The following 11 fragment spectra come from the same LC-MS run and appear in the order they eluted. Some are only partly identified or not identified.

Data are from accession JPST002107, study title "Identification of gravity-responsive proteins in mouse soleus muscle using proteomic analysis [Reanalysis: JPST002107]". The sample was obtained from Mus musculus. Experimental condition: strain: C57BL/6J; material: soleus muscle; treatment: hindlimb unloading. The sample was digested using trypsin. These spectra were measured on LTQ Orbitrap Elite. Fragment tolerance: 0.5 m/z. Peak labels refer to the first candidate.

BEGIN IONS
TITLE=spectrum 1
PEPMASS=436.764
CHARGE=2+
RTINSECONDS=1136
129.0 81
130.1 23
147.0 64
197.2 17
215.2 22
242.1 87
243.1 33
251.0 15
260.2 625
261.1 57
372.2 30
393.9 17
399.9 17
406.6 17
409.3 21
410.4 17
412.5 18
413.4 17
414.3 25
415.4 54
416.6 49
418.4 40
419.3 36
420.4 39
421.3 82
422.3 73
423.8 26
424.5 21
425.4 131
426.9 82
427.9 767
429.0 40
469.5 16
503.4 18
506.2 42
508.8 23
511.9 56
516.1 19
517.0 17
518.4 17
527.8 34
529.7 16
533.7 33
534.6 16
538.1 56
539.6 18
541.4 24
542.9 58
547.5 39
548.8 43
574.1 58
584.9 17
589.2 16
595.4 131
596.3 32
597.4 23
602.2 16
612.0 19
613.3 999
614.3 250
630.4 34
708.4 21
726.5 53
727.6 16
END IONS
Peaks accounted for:
* 147.0 = y1 +K
* 260.2 = y2 +L
* 242.1 = b2 +QL
* 613.3 = b6
* 129.0 = y1-H2O
* 595.4 = b6-H2O
* 708.4 = b7-H2O
* 427.9 = precursor-H2O++
Putative peptide: QLLSGNLK - 40% / KLQNQ(deam)LK - 10% / EIVRDIK - 5%

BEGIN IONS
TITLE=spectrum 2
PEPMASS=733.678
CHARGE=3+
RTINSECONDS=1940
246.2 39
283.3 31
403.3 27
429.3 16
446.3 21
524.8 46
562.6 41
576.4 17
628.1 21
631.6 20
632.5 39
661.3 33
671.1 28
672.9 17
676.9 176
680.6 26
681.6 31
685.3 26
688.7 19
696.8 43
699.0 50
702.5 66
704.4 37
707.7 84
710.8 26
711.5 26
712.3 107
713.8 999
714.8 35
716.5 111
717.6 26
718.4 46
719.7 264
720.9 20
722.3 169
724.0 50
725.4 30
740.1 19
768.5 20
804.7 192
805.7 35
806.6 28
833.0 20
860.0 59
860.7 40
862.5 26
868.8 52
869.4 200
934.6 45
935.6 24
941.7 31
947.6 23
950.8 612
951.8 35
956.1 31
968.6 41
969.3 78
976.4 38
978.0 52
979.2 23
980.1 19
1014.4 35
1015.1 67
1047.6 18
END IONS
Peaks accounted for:
* 246.2 = y2 +AR
* 718.4 = y6
* 1047.6 = y9 +LES
* 632.5 = y11++ +SE
* 804.7 = y14++ +ESQ
* 950.8 = y16++ +YE
* 676.9 = y17+++ +K
Putative peptide: (carb)-QKYEESQSELESSQKEAR - 65% / QK(carb)YEESQSELESSQKEAR - 25%
These differ only in where the modification sits.

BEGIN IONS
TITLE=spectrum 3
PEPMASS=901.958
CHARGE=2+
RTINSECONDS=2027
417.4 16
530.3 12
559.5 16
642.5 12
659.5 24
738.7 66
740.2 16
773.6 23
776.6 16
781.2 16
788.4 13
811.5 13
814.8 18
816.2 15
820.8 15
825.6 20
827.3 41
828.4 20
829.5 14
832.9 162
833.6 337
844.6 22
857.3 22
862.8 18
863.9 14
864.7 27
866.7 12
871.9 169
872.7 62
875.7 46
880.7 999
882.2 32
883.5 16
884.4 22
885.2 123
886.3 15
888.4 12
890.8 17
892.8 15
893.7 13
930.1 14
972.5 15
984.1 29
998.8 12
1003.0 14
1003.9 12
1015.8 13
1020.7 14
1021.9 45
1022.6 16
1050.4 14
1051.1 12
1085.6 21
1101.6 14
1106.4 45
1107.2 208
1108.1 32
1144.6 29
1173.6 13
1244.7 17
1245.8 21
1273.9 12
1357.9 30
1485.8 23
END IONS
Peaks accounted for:
* 1144.6 = y9
* 659.5 = b5
* 1357.9 = b11
* 1485.8 = b12 +Q
Putative peptide: C(cam)KQLEEEQQALQK(carb)K - 35%

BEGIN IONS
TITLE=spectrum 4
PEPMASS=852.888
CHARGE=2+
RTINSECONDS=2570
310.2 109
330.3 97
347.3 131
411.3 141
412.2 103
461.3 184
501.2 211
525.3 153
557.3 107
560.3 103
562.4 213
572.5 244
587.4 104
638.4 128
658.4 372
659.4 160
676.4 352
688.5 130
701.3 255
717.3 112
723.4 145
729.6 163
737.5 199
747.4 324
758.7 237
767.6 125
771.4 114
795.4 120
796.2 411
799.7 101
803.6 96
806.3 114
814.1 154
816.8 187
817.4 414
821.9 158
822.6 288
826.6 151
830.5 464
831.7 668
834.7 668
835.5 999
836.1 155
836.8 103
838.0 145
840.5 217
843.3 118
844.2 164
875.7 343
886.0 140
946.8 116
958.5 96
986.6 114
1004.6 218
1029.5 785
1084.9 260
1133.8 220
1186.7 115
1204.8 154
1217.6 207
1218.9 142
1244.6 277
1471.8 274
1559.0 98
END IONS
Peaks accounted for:
* 347.3 = y3 +LSK
* 461.3 = y4 +N
* 562.4 = y5 +T
* 676.4 = y6 +N
* 747.4 = y7 +A
* 875.7 = y8 +Q
* 1004.6 = y9 +E
* 767.6 = y14++
* 501.2 = b4
* 701.3 = b6 +AE
* 830.5 = b7 +E
* 958.5 = b8 +Q
* 1029.5 = b9 +A
* 1244.6 = b11 +NT
* 1471.8 = b13 +NL
* 330.3 = y3-NH3
* 986.6 = y9-H2O
* 1186.7 = y11-H2O
* 658.4 = y6-H2O or y12-H2O++
* 844.2 = precursor-H2O++
Putative peptide: (carb)-QAEEAEEQANTNLSK - 90%
PTMs: carbamylation on the N-terminus | Molecular formula: C67H109N21O31

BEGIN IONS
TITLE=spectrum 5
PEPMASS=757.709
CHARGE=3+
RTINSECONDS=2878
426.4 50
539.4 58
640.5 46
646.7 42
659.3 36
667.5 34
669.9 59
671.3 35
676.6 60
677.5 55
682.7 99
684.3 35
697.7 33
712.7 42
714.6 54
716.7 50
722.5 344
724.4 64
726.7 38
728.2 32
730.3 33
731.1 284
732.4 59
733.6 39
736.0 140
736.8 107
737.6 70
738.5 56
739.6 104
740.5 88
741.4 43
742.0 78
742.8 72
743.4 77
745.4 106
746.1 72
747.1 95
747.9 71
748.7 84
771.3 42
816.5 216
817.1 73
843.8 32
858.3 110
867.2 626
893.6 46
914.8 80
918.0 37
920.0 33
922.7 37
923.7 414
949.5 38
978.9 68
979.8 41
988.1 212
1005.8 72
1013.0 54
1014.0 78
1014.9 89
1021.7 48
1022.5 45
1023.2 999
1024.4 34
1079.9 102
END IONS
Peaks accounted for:
* 816.5 = y14++
* 867.2 = y15++ +T
* 923.7 = y16++ +I
* 1023.2 = y18++ +AQ
* 682.7 = y18+++
* 1079.9 = y19++ +L
* 539.4 = b5
* 640.5 = b6 +T
* 858.3 = y15-H2O++ or y15-NH3++
Putative peptide: ILAQITGTEHLTESEND(cam)NTK - 10% / ILAQITGTEHLTESE(cam)NDNTK - 10% / ILAQITGTEH(cam)LTESENDNTK - 10%
These differ only in where the modification sits.

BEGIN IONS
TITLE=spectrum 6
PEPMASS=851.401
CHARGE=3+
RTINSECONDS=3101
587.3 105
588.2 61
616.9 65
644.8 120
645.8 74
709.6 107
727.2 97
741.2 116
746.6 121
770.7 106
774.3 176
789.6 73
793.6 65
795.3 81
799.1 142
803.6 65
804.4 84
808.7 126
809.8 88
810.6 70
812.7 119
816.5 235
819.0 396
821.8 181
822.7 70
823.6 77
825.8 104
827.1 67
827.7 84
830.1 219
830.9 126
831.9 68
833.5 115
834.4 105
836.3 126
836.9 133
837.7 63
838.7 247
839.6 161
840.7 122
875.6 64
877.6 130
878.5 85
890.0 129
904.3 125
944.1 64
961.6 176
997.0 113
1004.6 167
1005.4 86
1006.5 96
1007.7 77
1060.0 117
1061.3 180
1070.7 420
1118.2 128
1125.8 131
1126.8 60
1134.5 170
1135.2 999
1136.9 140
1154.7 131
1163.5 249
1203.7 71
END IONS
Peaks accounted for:
* 877.6 = y8
* 1006.5 = y9 +E
* 1004.6 = y17++
* 1134.5 = y19++ +EM
* 644.8 = b10++
* 709.6 = b11++ +E
* 838.7 = b13++ +EE
* 1203.7 = b20++
* 1061.3 = b17++ or y18-H2O++
* 878.5 = y8 iso1
* 1007.7 = y9 iso1
Putative peptide: (cam)-VKEMTERLEDEEEMNAELTAK - 30% / VK(cam)EMTERLEDEEEMNAELTAK - 25% / VKEM(cam)TERLEDEEEMNAELTAK - 5%
These differ only in where the modification sits.

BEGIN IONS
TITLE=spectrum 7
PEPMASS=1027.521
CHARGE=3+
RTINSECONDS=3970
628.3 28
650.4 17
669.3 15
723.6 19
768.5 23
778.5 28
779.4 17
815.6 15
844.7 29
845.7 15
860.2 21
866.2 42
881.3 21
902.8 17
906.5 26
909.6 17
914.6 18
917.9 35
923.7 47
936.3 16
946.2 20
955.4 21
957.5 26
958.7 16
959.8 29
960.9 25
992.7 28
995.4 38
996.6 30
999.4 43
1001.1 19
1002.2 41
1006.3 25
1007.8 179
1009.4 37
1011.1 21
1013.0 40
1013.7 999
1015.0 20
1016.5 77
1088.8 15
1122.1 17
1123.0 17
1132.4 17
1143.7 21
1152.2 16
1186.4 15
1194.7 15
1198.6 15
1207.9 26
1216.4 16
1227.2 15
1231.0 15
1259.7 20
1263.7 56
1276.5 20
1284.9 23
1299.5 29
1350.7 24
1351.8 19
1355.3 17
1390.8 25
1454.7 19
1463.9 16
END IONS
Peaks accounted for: -
Putative peptide: none found

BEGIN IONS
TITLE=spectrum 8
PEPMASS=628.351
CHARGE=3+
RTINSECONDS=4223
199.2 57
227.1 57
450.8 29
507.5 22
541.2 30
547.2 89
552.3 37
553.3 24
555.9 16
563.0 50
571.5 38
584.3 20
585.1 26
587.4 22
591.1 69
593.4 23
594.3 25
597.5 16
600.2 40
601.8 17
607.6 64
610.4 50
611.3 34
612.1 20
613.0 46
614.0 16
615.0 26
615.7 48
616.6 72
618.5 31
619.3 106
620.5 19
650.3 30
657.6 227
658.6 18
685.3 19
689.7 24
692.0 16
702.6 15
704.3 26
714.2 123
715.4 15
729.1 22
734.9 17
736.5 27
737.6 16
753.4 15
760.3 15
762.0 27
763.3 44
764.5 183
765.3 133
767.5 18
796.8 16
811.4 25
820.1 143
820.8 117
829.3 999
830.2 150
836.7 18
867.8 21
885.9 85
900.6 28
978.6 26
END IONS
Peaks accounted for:
* 650.3 = y5
* 900.6 = y7 +HL
* 450.8 = y7++
* 507.5 = y8++ +L
* 571.5 = y9++ +Q
* 657.6 = y10++ +D(cam)
* 714.2 = y11++ +I
* 764.5 = y12++ +T
* 829.3 = y13++ +E
* 885.9 = y14++ +L
* 227.1 = b2 +LL
* 820.1 = y13-H2O++
* 820.8 = y13-NH3++
* 547.2 = y13-H2O+++
* 199.2 = a2
Putative peptide: LLETID(cam)QLHLEFAKR - 60% / LLETIDQLH(cam)LEFAKR - 5%
These differ only in where the modification sits.

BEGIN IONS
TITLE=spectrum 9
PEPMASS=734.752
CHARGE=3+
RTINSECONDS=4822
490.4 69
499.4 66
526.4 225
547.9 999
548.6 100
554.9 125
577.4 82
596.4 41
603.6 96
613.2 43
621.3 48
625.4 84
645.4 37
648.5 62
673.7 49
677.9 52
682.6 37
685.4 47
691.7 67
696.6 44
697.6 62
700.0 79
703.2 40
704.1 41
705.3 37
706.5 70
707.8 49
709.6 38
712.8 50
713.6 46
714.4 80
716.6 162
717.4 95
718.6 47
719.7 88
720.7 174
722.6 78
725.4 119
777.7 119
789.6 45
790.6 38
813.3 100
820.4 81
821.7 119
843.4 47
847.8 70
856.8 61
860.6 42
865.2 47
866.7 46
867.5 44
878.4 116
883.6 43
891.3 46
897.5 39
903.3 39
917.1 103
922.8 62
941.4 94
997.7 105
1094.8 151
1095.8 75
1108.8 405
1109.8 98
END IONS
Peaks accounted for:
* 997.7 = y8
* 1094.8 = y9 +P
* 547.9 = y9++
* 789.6 = y14++
* 625.4 = b5
* 722.6 = b6 +P
* 922.8 = b8 +VT
* 1108.8 = b10 +GE
* 554.9 = b10++
* 878.4 = b16++
* 603.6 = b11++ or y10-H2O++
* 821.7 = b7 or b15++
* 1095.8 = y9 iso1
* 1109.8 = b10 iso1
Putative peptide: LRLEIPVTGEPPPK(carb)AIWSR - 80%

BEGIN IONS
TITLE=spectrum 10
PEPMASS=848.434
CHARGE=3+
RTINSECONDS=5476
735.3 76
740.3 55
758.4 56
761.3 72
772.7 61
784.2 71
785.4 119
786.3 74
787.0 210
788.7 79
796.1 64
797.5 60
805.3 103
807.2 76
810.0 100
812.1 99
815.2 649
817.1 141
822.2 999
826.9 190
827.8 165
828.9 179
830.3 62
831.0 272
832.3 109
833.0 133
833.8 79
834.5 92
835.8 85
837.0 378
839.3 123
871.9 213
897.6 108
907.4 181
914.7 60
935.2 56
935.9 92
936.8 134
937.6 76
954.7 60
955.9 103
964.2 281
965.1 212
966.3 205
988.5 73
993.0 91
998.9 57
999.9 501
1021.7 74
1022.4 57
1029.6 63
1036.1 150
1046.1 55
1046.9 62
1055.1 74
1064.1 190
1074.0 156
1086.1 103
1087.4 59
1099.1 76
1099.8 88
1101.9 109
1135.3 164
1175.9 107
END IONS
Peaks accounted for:
* 805.3 = y6
* 815.2 = y13++
* 999.9 = y17++
* 1099.1 = y19++ +AQ
* 1029.6 = y8-H2O
* 785.4 = b8-NH3
* 964.2 = y16++ or b17++
* 786.3 = b8-NH3 iso1
Putative peptide: QFAAQANAIGPWIQNKM(cam)EEIAR - 15% / QFAAQANAIGPWIQNKMEE(cam)IAR - 10% / QFAAQANAIGPWIQNKME(cam)EIAR - 10%
These differ only in where the modification sits.

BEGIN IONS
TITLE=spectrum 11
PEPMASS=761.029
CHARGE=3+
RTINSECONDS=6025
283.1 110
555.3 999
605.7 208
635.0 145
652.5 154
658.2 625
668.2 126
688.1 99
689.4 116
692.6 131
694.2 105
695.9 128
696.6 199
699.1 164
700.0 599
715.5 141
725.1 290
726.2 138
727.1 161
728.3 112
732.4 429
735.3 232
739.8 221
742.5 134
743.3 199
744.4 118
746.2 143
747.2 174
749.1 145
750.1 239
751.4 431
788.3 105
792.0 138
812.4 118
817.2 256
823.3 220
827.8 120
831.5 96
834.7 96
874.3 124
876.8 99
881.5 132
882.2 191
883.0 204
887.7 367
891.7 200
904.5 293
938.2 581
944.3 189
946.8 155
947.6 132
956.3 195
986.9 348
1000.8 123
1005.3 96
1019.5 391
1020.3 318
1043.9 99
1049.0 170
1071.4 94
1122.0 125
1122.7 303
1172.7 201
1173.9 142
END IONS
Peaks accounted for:
* 1172.7 = y10
* 735.3 = y13++ +GSD(ca)
* 792.0 = y14++ +I
* 827.8 = y15++ +A
* 891.7 = y16++ +Q
* 1049.0 = y18++ +WE
* 699.1 = b6
* 812.4 = b7 +I
* 555.3 = b10++ +GSD(ca)
* 668.2 = b12++ +PE
* 725.1 = b13++ +L
* 881.5 = b16++ +LEA
* 938.2 = b17++ +L
* 1019.5 = b18++ +Y
* 956.3 = y17++ or b9
Putative peptide: SPWEQAIGSDPELLEALYPK and a calcium ion in place of two protons (+37.947 Da), position not fixed by the fragments - 40%